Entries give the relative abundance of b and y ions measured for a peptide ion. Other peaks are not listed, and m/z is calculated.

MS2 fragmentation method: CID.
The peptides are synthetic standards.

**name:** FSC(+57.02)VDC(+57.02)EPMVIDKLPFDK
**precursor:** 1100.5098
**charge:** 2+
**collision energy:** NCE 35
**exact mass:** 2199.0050
[395.14]=0.050(b3) [409.21]=0.050(y3) [494.21]=0.030(b4) [506.26]=0.830(y4) [537.81]=0.010(y9 2+) [603.33]=0.010(y10 2+) [609.23]=0.130(b5) [619.34]=0.200(y5) [651.86]=0.030(y11 2+) [716.38]=0.070(y12 2+)
[747.44]=0.390(y6) [769.26]=0.050(b6) [796.40]=0.210(y13 2+) [847.88]=0.030(b14 2+) [853.91]=0.110(y14 2+) [862.47]=0.350(y7) [896.41]=0.030(b15 2+) [898.31]=0.210(b7) [903.44]=0.090(y15 2+) [969.94]=0.050(b16 2+)
[975.55]=0.470(y8) [983.46]=0.230(y16 2+) [995.36]=0.020(b8) [1026.98]=0.090(y17 2+) [1027.46]=0.490(b17 2+) [1074.62]=0.180(y9) [1126.40]=0.050(b9) [1205.66]=0.040(y10) [1225.47]=0.210(b10) [1302.71]=1.000(y11)
[1338.55]=0.150(b11) [1431.76]=0.110(y12) [1453.58]=0.150(b12) [1581.67]=0.060(b13) [1591.79]=0.250(y13) [1694.76]=0.590(b14) [1706.81]=0.150(y14) [1805.88]=0.020(y15) [1938.88]=0.020(b16)

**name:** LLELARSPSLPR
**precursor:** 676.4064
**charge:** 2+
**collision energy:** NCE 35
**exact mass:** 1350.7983
[227.18]=0.138(b2) [272.17]=0.218(y2) [328.69]=0.023(y6 2+) [348.72]=0.011(b6 2+) [356.22]=0.195(b3) [385.26]=0.103(y3) [406.74]=0.034(y7 2+) [442.26]=0.069(y8 2+) [469.30]=0.046(b4) [472.29]=0.057(y4)
[484.28]=0.046(b9 2+) [498.80]=1.000(y9 2+) [540.34]=0.046(b5) [540.82]=0.034(b10 2+) [563.32]=0.195(y10 2+) [569.34]=0.621(y5) [589.35]=0.034(b11 2+) [619.86]=0.138(y11 2+) [656.37]=0.712(y6) [696.44]=0.241(b6)
[783.47]=0.161(b7) [812.47]=0.023(y7) [880.53]=0.011(b8) [883.51]=0.023(y8) [967.56]=0.126(b9) [1080.64]=0.689(b10) [1177.69]=0.149(b11)

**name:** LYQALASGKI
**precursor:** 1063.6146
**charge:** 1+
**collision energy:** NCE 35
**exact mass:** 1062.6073
[317.22]=0.060(y3) [404.25]=0.320(y4) [405.21]=0.250(b3) [475.29]=0.750(y5) [476.25]=0.560(b4) [588.37]=0.500(y6) [589.33]=0.670(b5) [659.41]=0.630(y7) [660.37]=1.000(b6) [747.40]=0.510(b7)
[787.47]=0.390(y8) [804.43]=0.410(b8) [932.52]=0.540(b9) [950.53]=0.670(y9)

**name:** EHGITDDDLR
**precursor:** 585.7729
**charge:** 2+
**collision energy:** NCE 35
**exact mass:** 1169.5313
[267.11]=0.250(b2) [288.20]=0.750(y2) [324.13]=0.062(b3) [403.23]=0.125(y3) [437.21]=0.188(b4) [518.26]=0.125(y4) [521.25]=0.188(y9 2+) [633.28]=0.188(y5) [734.33]=0.875(y6) [847.42]=0.125(y7)
[883.34]=0.375(b8) [904.44]=1.000(y8)

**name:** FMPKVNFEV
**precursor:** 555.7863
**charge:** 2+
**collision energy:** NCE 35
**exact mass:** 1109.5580
[279.12]=0.320(b2) [359.19]=0.030(b6 2+) [394.20]=0.010(y3) [416.73]=0.340(y7 2+) [497.25]=0.430(b8 2+) [603.33]=0.010(b5) [717.38]=0.020(b6) [832.46]=1.000(y7) [864.44]=0.050(b7) [993.49]=0.070(b8)

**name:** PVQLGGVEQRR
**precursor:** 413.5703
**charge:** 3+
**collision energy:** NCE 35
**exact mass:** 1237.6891
[197.13]=0.080(b2) [230.14]=0.060(y3 2+) [325.19]=0.060(b3) [372.71]=0.010(y6 2+) [401.22]=0.130(y7 2+) [438.27]=0.020(b4) [457.76]=0.170(y8 2+) [459.28]=0.020(y3) [521.79]=1.000(y9 2+) [571.33]=0.200(y10 2+)

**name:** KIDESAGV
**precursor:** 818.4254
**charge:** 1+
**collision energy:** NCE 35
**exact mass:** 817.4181
[242.19]=0.010(b2) [333.18]=0.030(y4) [357.21]=0.250(b3) [462.22]=0.040(y5) [486.26]=0.260(b4) [573.29]=0.270(b5) [577.25]=0.110(y6) [644.33]=1.000(b6) [690.33]=0.090(y7) [701.35]=0.460(b7)

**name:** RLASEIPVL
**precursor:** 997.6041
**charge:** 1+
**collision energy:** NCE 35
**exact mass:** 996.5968
[328.22]=0.040(y3) [341.23]=0.030(b3) [428.26]=0.080(b4) [441.31]=0.010(y4) [557.30]=1.000(b5) [670.39]=0.360(b6) [767.44]=0.040(b7) [866.51]=0.300(b8)